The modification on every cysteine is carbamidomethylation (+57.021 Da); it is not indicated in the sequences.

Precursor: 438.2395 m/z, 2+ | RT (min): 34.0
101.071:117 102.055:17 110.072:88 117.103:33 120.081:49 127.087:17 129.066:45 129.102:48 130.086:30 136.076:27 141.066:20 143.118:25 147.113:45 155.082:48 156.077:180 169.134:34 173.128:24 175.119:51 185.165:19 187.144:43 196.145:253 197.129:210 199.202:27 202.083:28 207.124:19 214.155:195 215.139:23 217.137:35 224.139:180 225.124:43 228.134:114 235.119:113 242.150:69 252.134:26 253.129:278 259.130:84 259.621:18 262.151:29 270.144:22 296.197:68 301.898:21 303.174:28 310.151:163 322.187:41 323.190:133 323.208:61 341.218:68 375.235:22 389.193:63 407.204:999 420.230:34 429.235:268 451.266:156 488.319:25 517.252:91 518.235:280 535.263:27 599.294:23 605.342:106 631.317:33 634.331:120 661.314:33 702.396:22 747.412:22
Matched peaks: 101.07 (a1) | 110.07 (immonium H) | 127.09 (internal-PG-CO) | 155.08 (internal-PG) | 156.08 (y1) | 214.16 (a2) | 224.14 (b2-H2O) | 225.12 (b2-NH3) | 228.13 (internal-VQ) | 235.12 (y2-H2O) | 242.15 (b2) | 252.13 (internal-PGP) | 253.13 (y2) | 259.62 (y5-NH3++) | 310.15 (y3) | 323.21 (b3-H2O) | 341.22 (b3) | 389.19 (y4-H2O) | 407.20 (y4) | 429.24 (p-H2O++) | 451.27 (b4-H2O) | 518.24 (y5-NH3) | 535.26 (y5) | 605.34 (b6-H2O) | 634.33 (y6) | 702.40 (b7-H2O) | 747.41 (y7)
Peptide call: QLVQPGPH
P(correct): 99%
Precursor error: -1.9 ppm
Intensity explained: 68%
Protein's organism: Homo sapiens
Neutral mass: 874.464 Da
Order not shown by the fragments: none

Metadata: The sample was taken from Homo sapiens. Recorded for this sample: material: saliva; clinical group: healthy; fraction: 4. Fragmentation | HCD.